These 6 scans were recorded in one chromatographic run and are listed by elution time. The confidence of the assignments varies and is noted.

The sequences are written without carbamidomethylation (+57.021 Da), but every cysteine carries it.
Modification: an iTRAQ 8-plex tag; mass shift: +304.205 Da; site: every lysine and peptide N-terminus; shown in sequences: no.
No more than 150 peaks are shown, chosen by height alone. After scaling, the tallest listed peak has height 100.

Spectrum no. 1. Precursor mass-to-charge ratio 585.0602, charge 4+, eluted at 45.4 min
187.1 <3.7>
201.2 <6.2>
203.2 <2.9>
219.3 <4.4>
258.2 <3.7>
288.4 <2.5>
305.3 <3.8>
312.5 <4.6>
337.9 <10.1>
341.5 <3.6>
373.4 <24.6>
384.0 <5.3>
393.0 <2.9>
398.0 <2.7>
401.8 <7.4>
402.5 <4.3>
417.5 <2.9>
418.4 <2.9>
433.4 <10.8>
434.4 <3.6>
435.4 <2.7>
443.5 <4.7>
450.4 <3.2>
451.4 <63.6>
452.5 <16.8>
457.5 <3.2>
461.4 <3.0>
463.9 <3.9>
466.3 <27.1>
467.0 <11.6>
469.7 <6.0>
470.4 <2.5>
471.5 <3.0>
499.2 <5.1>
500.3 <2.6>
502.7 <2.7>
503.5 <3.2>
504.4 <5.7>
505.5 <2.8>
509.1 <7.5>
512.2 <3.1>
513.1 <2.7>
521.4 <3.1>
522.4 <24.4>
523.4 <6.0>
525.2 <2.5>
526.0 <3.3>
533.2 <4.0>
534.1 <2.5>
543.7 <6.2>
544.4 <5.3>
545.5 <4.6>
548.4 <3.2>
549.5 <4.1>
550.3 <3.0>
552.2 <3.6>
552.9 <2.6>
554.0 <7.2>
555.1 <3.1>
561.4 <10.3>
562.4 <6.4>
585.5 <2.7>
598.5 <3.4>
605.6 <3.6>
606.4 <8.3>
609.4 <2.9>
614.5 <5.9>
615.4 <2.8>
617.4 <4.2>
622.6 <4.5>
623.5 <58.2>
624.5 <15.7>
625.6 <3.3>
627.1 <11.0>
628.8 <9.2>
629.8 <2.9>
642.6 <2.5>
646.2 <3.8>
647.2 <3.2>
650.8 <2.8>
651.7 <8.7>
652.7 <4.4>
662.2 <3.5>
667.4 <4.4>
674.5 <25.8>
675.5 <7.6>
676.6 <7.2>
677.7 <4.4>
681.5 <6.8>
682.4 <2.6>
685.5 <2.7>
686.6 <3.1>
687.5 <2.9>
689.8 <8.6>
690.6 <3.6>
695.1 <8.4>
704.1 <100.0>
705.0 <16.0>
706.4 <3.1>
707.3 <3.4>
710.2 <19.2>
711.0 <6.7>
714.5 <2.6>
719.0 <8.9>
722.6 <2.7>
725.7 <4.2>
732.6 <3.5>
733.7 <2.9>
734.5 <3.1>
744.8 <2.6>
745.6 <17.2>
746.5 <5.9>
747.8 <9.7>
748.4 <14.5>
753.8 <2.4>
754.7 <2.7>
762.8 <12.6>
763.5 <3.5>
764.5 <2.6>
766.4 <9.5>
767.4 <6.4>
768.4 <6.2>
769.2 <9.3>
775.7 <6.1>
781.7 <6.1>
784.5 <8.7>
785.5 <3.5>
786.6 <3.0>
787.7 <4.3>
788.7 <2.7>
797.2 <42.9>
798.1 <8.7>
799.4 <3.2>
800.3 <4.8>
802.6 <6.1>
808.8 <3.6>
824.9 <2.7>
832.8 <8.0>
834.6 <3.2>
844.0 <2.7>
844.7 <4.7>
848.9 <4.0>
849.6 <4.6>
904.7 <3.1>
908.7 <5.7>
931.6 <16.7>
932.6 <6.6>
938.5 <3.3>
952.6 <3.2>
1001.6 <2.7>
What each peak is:
704.1,y10^2
451.4,y1
623.5,y3
797.2,y12^2
674.5,b4
373.4,b5^2
522.4,y2
745.6,b5
452.5,y1 13C
931.6,b7
624.5,y3 13C
433.4,b1
561.4,b3
337.9,b4^2
695.1,y10-H2O^2
675.5,b4 13C
932.6,b7 13C
802.6,b6
523.4,y2 13C
746.5,b5 13C
722.6,y4
Suggested sequence: QAGLAGEPNPDCTVTAK (prob. 0.99)

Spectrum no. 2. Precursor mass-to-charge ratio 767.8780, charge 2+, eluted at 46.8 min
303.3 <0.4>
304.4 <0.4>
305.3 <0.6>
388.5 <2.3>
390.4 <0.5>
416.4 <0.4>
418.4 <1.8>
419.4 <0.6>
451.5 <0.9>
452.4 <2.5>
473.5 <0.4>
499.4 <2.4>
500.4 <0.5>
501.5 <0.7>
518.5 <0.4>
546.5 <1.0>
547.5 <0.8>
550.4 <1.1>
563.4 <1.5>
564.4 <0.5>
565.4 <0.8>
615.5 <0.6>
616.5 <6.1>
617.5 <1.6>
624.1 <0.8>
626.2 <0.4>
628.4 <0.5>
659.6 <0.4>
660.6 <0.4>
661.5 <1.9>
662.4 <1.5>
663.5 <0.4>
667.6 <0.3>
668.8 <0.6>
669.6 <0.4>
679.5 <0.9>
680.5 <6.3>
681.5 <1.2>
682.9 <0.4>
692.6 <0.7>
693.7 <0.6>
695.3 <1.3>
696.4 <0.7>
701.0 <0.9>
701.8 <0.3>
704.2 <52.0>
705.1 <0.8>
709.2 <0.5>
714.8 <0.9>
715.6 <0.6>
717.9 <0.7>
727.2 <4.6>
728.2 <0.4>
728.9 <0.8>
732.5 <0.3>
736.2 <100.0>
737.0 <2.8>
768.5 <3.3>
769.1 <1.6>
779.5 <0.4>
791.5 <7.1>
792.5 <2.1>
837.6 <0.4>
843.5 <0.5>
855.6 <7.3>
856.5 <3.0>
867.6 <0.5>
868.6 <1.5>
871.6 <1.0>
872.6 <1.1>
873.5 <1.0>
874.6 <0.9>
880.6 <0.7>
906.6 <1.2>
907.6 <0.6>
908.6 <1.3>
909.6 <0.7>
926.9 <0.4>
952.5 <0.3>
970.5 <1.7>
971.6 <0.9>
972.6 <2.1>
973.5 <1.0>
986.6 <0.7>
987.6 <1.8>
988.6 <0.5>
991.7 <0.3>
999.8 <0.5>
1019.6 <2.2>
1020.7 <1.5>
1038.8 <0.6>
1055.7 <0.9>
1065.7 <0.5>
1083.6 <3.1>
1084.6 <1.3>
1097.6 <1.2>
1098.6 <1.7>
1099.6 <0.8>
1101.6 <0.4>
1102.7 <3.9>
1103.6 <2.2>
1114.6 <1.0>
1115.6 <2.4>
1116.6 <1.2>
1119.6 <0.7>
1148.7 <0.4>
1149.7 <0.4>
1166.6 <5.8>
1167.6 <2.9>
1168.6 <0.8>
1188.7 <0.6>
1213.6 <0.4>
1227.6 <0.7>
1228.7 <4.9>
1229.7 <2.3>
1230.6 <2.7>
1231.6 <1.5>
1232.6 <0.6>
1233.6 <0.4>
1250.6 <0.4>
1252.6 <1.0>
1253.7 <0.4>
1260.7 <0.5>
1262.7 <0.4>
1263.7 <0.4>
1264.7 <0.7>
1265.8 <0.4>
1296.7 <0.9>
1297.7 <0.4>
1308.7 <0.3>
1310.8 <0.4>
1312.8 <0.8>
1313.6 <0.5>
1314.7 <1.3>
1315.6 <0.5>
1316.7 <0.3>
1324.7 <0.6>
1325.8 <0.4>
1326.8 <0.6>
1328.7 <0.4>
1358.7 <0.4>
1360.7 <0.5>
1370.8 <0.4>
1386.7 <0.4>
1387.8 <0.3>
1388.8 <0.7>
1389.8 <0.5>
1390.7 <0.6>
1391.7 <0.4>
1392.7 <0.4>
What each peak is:
855.6,y6
680.5,b3
1083.6,y8
856.5,y6 13C
452.4,b1
972.6,b5
1084.6,y8 13C
681.5,b3 13C
973.5,b5 13C
Suggested sequence: M(ox)LDYEM(ox)LQR (prob. 0.90)

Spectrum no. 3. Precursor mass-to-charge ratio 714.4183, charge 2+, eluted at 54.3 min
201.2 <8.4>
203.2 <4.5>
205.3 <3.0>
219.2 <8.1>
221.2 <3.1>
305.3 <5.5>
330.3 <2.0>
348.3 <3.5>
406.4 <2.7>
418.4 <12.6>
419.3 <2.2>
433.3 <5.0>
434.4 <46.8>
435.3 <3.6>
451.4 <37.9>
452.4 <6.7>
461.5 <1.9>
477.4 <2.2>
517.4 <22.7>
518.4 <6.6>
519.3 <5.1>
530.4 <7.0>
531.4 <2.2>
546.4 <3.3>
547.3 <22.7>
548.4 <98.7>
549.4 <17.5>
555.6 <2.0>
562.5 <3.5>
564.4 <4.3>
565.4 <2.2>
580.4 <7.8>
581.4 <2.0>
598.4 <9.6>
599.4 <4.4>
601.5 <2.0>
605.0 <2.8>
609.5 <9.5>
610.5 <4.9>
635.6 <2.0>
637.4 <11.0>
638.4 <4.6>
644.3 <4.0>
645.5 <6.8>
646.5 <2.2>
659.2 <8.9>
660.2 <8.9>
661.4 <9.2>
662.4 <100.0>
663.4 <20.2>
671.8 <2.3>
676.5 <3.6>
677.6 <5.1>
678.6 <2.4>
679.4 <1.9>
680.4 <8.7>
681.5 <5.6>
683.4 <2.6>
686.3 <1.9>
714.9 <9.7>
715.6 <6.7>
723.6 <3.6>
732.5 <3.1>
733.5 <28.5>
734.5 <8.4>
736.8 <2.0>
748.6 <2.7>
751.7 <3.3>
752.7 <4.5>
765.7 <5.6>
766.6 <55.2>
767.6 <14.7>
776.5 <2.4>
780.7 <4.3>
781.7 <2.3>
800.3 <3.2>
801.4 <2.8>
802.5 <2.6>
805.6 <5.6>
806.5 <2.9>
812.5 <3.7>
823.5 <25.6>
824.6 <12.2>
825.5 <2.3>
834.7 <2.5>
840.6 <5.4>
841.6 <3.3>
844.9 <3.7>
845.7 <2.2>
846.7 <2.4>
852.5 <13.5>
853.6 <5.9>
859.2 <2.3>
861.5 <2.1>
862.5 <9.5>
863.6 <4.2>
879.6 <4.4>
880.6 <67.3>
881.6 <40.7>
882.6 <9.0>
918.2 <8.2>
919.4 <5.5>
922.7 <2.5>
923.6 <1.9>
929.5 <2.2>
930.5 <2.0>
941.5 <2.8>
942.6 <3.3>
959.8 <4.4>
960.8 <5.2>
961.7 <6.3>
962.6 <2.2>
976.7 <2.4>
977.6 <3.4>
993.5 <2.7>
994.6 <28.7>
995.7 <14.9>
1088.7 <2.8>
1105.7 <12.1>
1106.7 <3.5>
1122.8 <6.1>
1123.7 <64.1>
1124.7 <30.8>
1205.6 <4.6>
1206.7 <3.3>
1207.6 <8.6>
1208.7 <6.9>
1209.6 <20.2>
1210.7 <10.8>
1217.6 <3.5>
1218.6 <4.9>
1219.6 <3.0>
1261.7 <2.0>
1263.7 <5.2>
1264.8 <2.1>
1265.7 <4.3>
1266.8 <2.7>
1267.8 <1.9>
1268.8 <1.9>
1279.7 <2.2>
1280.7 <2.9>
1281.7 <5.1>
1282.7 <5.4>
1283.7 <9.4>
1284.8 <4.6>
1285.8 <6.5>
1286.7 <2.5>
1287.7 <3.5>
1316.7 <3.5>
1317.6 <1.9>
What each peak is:
662.4,b3
548.4,y2
880.6,b5
766.6,y4
434.4,b1
881.6,y5
451.4,y1
994.6,y6
733.5,b4
547.3,b2
663.4,b3 13C
549.4,y2 13C
995.7,y6 13C
767.6,y4 13C
852.5,a5
862.5,b5-H2O
882.6,y5 13C
734.5,b4 13C
452.4,y1 13C
433.3,y1-H2O
644.3,b3-H2O
435.3,b1 13C
406.4,a1
976.7,y6-H2O
Suggested sequence: ELDAFPK (prob. 0.95)

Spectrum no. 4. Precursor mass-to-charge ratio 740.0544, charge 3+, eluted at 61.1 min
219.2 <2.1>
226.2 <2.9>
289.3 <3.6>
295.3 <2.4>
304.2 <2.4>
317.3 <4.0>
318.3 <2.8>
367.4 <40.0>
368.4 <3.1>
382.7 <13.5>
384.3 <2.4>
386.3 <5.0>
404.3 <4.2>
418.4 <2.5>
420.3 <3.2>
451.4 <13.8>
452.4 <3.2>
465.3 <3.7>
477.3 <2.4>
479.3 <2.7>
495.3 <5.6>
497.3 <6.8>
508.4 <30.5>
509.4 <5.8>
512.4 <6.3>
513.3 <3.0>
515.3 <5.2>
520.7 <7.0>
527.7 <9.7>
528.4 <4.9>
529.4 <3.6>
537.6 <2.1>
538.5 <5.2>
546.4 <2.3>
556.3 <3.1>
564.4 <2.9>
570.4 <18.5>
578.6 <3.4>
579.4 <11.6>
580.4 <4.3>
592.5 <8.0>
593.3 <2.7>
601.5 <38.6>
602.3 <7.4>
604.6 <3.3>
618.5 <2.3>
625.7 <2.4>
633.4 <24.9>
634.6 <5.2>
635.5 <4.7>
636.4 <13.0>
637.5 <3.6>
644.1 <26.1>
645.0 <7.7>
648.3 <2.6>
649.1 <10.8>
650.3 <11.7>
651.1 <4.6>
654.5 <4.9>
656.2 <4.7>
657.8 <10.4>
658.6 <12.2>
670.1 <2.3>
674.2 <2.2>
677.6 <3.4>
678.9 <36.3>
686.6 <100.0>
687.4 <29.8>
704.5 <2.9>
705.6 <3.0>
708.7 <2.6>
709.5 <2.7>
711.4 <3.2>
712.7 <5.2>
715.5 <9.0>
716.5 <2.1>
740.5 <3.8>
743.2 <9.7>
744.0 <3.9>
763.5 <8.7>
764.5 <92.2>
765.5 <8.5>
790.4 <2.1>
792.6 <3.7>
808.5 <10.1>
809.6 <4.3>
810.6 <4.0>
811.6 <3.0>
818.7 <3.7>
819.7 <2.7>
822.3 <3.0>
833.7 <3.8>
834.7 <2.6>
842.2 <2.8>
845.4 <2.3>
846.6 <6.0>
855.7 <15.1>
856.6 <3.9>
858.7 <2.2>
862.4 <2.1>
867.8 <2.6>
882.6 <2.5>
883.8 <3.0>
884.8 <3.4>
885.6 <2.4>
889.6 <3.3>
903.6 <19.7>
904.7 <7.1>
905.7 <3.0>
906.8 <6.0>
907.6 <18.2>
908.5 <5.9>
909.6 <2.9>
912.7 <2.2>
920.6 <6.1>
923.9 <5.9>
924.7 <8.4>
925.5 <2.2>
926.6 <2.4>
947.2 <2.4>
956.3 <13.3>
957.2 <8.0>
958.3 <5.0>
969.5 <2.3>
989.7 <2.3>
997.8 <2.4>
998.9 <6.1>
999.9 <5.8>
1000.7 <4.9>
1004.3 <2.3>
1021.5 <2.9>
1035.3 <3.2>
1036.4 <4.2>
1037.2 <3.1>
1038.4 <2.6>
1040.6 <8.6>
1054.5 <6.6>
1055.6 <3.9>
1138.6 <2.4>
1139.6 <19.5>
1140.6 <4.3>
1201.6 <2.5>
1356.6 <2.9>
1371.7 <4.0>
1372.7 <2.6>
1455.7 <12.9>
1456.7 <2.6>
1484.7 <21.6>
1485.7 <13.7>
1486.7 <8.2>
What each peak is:
508.4,y2
855.7,y13^2
451.4,y1
657.8,b9^2
592.5,b8^2
509.4,y2 13C
709.5,b4
Suggested sequence: M(ox)GVTCVSQMPVAEGK (prob. 0.40); else MGVTCVSQM(ox)PVAEGK (prob. 0.30); else anything else (prob. 0.30)
The peaks do not settle the modification site.

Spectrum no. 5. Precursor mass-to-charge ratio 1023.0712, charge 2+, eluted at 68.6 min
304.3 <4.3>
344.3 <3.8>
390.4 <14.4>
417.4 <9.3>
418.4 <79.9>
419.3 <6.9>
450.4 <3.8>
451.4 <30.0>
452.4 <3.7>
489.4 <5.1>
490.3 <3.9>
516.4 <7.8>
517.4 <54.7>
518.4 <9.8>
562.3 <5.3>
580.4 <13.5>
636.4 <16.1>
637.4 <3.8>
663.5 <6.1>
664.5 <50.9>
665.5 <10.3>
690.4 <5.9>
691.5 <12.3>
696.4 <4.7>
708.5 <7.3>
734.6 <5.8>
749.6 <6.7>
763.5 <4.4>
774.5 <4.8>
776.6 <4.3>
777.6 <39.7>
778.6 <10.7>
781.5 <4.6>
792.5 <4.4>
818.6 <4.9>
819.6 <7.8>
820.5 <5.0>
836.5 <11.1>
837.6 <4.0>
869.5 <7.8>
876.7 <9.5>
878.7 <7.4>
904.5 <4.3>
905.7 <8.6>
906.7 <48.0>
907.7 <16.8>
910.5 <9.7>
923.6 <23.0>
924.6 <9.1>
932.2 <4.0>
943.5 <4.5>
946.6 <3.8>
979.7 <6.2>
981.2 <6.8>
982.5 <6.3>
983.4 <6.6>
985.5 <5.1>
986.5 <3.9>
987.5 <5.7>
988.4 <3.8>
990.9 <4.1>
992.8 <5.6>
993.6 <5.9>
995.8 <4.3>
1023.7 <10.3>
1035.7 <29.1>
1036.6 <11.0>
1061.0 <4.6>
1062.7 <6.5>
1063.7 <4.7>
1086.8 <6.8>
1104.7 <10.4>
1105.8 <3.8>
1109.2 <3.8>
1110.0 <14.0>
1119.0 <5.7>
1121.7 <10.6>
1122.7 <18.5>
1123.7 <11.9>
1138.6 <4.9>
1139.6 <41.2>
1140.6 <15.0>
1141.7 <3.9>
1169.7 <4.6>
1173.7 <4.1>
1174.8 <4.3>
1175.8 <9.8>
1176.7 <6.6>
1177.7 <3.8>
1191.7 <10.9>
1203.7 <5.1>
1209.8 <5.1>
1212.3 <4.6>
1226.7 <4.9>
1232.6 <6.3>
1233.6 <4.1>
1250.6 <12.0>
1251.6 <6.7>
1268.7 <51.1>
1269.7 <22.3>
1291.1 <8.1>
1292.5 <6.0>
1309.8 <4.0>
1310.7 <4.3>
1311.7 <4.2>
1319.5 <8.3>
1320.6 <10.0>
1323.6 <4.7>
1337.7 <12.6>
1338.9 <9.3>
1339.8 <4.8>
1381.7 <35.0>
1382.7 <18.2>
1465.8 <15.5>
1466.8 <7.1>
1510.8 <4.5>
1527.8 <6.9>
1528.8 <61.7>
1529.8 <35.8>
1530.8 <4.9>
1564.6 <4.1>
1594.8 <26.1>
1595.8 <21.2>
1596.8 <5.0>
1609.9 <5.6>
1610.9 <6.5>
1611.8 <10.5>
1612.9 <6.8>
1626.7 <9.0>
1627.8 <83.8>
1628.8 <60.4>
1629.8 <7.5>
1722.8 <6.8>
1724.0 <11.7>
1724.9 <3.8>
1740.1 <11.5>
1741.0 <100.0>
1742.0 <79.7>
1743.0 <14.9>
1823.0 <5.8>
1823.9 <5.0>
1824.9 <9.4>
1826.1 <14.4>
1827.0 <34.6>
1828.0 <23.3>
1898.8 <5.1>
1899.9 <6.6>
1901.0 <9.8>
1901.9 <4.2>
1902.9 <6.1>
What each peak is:
1627.8,y11
418.4,b1
1528.8,y10
1628.8,y11 13C
517.4,b2
1268.7,y8
664.5,b3
906.7,b5
1139.6,y7
777.6,b4
1529.8,y10 13C
1381.7,y9
451.4,y1
1035.7,b6
1594.8,b11
923.6,y5
1269.7,y8 13C
1595.8,b11 13C
1122.7,b7
1382.7,y9 13C
907.7,b5 13C
636.4,a3
1465.8,b10
1140.6,y7 13C
390.4,a1
580.4,y2
1337.7,b9
691.5,y9^2 or y3-NH3
1250.6,y8-H2O
1123.7,b7 13C
836.5,y4
1036.6,b6 13C
1191.7,b8-H2O
778.6,b4 13C
1121.7,y7-H2O
1104.7,b7-H2O
665.5,b3 13C
518.4,b2 13C
1338.9,b9 13C
924.6,y5 13C
878.7,a5
708.5,y3
1466.8,b10 13C
419.3,b1 13C
749.6,a4
1610.9,y11-NH3
993.6,y6-NH3
690.4,y3-H2O
1609.9,y11-H2O
489.4,a2
1209.8,b8
1510.8,y10-H2O
837.6,y4 13C
1309.8,a9
1105.8,b7-H2O 13C
452.4,y1 13C
Suggested sequence: IVFLEESSQQEK (prob. 0.99)

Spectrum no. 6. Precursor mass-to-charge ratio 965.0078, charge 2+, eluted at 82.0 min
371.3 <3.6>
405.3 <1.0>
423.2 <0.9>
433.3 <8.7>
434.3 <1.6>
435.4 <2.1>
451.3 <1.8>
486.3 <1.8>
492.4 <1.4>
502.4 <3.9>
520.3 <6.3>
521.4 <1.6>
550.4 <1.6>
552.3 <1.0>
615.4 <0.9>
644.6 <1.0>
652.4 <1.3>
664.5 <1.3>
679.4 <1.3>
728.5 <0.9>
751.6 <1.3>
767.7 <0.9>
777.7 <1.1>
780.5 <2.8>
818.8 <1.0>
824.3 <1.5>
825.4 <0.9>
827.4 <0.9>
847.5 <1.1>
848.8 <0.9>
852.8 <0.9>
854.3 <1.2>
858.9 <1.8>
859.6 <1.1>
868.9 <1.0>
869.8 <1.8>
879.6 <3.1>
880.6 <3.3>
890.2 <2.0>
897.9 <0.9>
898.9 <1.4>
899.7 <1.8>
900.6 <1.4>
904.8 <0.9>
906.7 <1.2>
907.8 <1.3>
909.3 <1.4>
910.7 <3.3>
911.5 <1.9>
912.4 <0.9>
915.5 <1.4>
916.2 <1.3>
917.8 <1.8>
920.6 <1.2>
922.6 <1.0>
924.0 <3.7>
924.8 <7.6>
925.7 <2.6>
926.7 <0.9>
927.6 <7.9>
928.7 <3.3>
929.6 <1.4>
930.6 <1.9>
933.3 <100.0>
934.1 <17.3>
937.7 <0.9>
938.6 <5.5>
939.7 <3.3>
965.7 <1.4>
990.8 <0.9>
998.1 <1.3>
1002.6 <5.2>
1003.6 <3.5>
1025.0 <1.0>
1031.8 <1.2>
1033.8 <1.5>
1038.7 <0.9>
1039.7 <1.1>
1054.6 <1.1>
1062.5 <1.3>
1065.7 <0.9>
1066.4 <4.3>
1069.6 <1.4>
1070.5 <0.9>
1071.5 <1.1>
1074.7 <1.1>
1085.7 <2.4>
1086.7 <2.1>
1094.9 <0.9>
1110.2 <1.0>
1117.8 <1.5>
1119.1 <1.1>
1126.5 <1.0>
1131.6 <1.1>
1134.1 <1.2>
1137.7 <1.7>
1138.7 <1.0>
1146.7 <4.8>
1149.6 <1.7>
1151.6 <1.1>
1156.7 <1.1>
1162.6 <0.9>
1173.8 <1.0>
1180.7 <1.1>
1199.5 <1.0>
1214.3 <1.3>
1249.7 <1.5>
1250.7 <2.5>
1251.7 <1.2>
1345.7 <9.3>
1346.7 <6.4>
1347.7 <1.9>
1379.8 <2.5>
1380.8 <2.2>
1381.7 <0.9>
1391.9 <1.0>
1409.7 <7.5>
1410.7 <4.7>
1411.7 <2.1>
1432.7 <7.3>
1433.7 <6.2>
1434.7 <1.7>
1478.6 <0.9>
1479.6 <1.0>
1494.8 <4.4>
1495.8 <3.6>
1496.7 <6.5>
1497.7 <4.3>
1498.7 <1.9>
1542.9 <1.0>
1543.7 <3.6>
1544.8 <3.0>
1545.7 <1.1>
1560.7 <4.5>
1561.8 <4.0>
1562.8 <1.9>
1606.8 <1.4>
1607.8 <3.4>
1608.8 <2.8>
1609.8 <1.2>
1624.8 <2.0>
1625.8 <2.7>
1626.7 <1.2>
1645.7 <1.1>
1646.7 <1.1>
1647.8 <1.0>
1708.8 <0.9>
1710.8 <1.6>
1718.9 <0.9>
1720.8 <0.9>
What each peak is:
433.3,b1
927.6,b5
1409.7,y11
1496.7,y12
520.3,b2
1002.6,y8
1410.7,y11 13C
1494.8,b10
1497.7,y12 13C
502.4,b2-H2O
1495.8,b10 13C
1003.6,y8 13C
1607.8,b11
928.7,b5 13C
780.5,b4
1608.8,b11 13C
1379.8,b9
1250.7,b8
1380.8,b9 13C
435.4,y3
521.4,b2 13C
434.3,b1 13C
1251.7,b8 13C
Suggested sequence: QSPYFPLLEDLM(ox)R (prob. 0.90)

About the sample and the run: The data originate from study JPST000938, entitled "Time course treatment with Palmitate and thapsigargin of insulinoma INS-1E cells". The specimen is from Rattus rattus. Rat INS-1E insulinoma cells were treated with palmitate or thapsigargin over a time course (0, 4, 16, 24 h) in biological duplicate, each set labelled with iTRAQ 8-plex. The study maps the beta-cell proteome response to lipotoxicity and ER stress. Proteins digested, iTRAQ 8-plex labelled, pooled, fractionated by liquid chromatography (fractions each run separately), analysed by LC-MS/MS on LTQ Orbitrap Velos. Sample conditions: material: INS-1E insulinoma cells; strain: INS-1E. Enzymatic digestion was performed using trypsin. Spectra were recorded on LTQ Orbitrap Velos using CID fragmentation. Fragment tolerance: 0.5 m/z.